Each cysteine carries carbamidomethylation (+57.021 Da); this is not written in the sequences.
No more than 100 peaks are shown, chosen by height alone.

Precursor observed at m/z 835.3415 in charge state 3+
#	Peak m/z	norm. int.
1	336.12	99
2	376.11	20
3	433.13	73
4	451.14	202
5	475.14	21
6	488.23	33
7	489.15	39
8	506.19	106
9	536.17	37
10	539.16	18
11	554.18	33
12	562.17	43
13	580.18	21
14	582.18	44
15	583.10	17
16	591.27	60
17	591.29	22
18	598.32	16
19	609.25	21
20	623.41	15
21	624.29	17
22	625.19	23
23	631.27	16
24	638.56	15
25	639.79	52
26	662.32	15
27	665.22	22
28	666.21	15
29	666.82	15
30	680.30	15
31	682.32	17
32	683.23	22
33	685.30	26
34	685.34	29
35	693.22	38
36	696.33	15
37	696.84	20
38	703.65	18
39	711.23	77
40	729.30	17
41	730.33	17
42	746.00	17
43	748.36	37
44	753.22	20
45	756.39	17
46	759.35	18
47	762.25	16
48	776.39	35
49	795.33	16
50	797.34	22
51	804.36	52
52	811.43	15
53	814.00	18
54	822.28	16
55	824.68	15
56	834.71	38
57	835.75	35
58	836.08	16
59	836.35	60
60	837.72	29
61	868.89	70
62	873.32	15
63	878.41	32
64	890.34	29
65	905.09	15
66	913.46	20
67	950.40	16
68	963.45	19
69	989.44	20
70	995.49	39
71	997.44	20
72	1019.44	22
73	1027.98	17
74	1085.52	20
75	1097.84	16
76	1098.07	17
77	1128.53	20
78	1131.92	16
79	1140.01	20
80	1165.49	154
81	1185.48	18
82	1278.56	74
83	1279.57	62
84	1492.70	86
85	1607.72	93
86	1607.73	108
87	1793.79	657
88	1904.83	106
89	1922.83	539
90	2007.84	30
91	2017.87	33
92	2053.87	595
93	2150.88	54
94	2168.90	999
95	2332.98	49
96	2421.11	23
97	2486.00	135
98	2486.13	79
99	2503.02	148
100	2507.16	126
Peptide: DGYDMEGEDTILCDNGKWEEK [99%]
Mods: only the fixed ones; Formula: C104H154N26O42S2; Calculated mass: 2503.0155 Da; Precursor error: -5.1 ppm; Matched intensity: 67%; Protein match: Complement factor H (A0A8C9YDB2); Protein positions: 598-618; Measured neutral mass: 2503.003 Da; Order not shown by the fragments: D1-Y3, C13-N15, G16-K17, W18-K21
Fragment assignments:
336.12 → b3
376.11 → int(DME)
433.13 → b4-18
451.14 → b4
554.18 → a5
582.18 → b5
591.27 → y4
631.27 → y10-17^2+
639.79 → y10^2+
683.23 → a6
693.22 → b6-18
696.33 → y11^2+
696.84 → y11^2+ isotope
711.23 → b6
759.35 → y6-17
776.39 → y6
804.36 → y13^2+
868.89 → y14^2+
1165.49 → y9
1278.56 → y10
1279.57 → y10 isotope
1492.70 → y12
1607.73 → y13
1793.79 → y15
1904.83 → y16-18
1922.83 → y16
2053.87 → y17
2150.88 → y18-18
2168.90 → y18

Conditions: Peptides were generated by digestion with trypsin. Instrument: timsTOF Pro.